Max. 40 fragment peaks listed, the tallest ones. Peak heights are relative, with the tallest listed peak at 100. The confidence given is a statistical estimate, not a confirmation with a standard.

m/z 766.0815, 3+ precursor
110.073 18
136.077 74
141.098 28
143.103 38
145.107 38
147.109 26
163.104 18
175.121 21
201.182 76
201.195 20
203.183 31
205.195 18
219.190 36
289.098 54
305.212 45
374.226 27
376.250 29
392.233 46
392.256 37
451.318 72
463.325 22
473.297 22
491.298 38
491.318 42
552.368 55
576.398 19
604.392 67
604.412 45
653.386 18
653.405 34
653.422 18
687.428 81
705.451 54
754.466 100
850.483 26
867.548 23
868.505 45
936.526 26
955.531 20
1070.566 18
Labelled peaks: 754.466: y4 | 687.428: b4-H2O | 136.077: imm(Y) | 451.318: y1 | 604.392: b3 | 552.368: y2 | 289.098: AC(+57.02)G internal | 705.451: b4 | 305.212: whole tag | 868.505: b5 | 491.318: b2 | 850.483: b5-H2O | 867.548: y5 | 463.325: a2 | 473.297: b2-H2O | 955.531: b6 | 576.398: a3 | 653.422: y3 | 1070.566: b7
Leading candidate: (+304.21)-SVLTYSN(+0.98)AC(+57.02)GAITTTK(+304.21), 90%; or (+304.21)-SVLTYSNAC(+57.02)GAITTTK(+304.21) selected as M+1, 10%
A deamidated peptide is hard to tell from a heavier isotope of the unmodified one.
Chemical formula: C85[13C]14H166N24[15N]2O33S
Intensity explained: 56%
Precursor neutral mass: 2295.223 Da

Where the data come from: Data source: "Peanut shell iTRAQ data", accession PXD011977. The sample was prepared from Arachis hypogaea. Sample conditions: run type: fraction series; material: shell; extract: high-pH reversed-phase peptide fraction; itraq channels: mixed treatment conditions. Proteins were digested with trypsin. Spectra from TripleTOF 5600.